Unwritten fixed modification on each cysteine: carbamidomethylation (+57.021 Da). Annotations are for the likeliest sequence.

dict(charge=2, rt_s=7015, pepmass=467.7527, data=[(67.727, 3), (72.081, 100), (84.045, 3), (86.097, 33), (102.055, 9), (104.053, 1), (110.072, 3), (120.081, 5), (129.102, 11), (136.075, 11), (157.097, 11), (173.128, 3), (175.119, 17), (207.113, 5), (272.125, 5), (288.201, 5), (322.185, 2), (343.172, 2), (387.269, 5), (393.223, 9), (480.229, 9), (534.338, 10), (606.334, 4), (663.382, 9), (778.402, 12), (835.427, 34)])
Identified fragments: y1 = 175.119 | y2 = 288.201 | y3 = 387.269 | y4 = 534.338 | y5 = 663.382 | y6 = 778.402 | y7 = 835.427 | b2 = 157.097 | b3 = 272.125 | a2 = 129.102 | immonium V = 72.081 | immonium E-H2O = 84.045 | immonium L/I = 86.097 | immonium E = 102.055 | immonium F = 120.081
Plausible peptides:
#1 VGDEFVLR (secure, 99%)
Modifications: none; Molecular formula: C42H67N11O13; Mass error: -1.2 ppm; Explained intensity: 84%; Bonds covered: 7 of 7; From protein: Heat shock protein 15 (hslR, Q88R83); Protein positions: 53-60

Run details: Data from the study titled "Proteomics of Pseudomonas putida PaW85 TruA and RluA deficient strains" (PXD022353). Organism(s): Pseudomonas putida KT2440. Experimental condition: strain: PaW85 (KT2440 isogenic); material: whole cells; genotype: truA deletion; medium: M9 glucose + casamino acids; time: mid-log phase. Enzyme: trypsin. Acquired on LTQ Orbitrap XL.